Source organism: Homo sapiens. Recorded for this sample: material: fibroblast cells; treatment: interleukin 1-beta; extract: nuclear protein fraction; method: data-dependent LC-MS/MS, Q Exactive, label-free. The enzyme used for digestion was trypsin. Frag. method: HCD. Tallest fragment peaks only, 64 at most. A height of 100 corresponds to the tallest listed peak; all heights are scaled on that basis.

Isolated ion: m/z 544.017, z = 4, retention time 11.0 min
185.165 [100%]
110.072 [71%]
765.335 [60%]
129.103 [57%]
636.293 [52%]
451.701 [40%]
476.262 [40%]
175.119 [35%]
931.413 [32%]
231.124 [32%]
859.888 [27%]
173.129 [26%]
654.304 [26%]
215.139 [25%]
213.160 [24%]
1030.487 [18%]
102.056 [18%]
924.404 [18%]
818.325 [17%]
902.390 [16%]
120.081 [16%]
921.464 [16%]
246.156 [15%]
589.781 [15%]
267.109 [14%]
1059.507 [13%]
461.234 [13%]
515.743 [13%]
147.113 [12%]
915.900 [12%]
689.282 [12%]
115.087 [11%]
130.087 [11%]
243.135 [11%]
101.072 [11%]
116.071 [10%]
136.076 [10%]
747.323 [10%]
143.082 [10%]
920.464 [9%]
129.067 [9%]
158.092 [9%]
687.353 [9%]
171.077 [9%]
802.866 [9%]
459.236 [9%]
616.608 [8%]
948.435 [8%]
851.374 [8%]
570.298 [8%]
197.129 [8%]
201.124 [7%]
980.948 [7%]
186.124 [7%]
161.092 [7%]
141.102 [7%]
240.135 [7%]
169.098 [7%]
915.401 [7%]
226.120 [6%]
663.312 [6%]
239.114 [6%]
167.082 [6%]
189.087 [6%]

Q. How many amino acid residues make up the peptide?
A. Length: 18 residues.

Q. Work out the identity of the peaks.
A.
a2	185.165
imm(H)	110.072
y6	765.335
y5	636.293
y7 2+	451.701
y4	476.262
y1	175.119
y14 2+	859.888
y16 3+	654.304
internal-LE-CO	215.139
b2	213.160
y8	1030.487
imm(E)	102.056
y15 2+	924.404
y7	902.390
imm(F)	120.081
internal-HE	267.109
y8 2+	515.743
y15-NH3 2+	915.900
internal-LE	243.135
y6-H2O	747.323
y1-NH3	158.092
y13 2+	802.866
y4-NH3	459.236
y15 3+	616.608
y14-NH3 2+	851.374
y16 2+	980.948
y15-H2O 2+	915.401
internal-HE-CO	239.114

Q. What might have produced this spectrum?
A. {"IVLENSSREDKHEC(cam)PFGR": 0.99}

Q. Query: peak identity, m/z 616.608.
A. That's y15 3+ at m/z 616.608, in other words the last 15 residues (ENSSREDKHECPFGR), charge 3+.

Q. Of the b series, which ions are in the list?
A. b2.

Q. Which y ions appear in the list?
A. y1, y4, y5, y6, y7, y8, y13, y14, y15 and y16.

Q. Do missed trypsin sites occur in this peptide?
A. Missed cleavage count: 2; located after R8 and K11.